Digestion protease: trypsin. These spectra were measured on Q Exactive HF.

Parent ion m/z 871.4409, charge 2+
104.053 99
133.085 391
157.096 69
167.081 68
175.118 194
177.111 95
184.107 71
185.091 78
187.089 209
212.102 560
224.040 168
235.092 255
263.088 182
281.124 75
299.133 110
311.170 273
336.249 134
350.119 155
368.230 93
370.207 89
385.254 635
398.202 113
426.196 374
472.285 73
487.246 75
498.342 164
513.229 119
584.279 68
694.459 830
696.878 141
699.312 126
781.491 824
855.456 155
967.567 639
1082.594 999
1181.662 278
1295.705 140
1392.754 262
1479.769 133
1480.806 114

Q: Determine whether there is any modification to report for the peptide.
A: No.

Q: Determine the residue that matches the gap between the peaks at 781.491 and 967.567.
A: Gap of 186.076 observed, consistent with residue mass 186.079 for tryptophan (W).

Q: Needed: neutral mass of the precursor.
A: The m/z less the proton mass (1.00728), all multiplied by 2, is 1740.867 Da.

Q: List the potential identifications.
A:
* MMSPNVDWSPVLPIR	very high

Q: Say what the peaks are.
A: y1 = 175.118, y3 = 385.254, y4 = 498.342, y6 = 694.459, y7 = 781.491, y8 = 967.567, y9 = 1082.594, y10 = 1181.662, y11 = 1295.705, y12 = 1392.754, y12 2+ = 696.878, b2 = 263.088, b3 = 350.119, y3-NH3 = 368.230, a2 = 235.092, int. SP-CO = 157.096, int. SP-H2O = 167.081, int. PN-CO = 184.107, int. SP = 185.091, int. PN = 212.102, int. SPN-H2O = 281.124, int. SPN = 299.133, int. PNV = 311.170, int. SPNV = 398.202, int. PNVD = 426.196, Imm-M = 104.053

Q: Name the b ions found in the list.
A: b2 and b3.

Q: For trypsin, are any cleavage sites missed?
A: No, none.

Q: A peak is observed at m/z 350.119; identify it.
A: The peak at m/z 350.119 is assigned to b3, which represents the first 3 residues (MMS), charge 1+.